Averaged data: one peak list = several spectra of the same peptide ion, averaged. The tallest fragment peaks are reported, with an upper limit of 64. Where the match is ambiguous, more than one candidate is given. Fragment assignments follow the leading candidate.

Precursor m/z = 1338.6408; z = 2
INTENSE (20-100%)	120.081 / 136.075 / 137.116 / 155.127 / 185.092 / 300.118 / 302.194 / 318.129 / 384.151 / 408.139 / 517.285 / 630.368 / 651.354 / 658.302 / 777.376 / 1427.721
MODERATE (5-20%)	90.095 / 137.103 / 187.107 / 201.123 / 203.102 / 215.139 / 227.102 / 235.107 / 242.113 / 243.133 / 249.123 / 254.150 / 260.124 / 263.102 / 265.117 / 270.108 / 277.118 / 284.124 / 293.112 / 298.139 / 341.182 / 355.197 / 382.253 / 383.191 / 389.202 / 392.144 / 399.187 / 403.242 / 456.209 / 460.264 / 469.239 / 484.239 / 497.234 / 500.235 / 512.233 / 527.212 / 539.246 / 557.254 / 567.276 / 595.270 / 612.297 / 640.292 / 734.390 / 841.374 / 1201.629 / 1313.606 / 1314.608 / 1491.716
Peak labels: 185.092 [b2-H2O], 203.102 [b2], 300.118 [b3-H2O], 318.129 [b3], 399.187 [b4-H2O], 500.235 [b5-H2O], 557.254 [b6-H2O], 658.302 [b7-H2O], 1314.608 [b12], 1491.716 [y13]
Suggested sequence: TTDVTGTIE[Carbamidomethyl]LPEGVEM[Carbamidomethyl]VM[Oxidation]PGDNIK
Posterior probability: 20%
Runners-up: TTDVTGTIELPEGVEM[Carbamidomethyl]VM[Oxidation]PGD[Carbamidomethyl]NIK, 10%; TTDVTGTIELPEGVE[Carbamidomethyl]M[Carbamidomethyl]VM[Oxidation]PGDNIK, 10%; TTDVTGTIELPE[Carbamidomethyl]GVEM[Carbamidomethyl]VM[Oxidation]PGDNIK, 5%

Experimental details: organism=Escherichia coli. The method of fragmentation was HCD.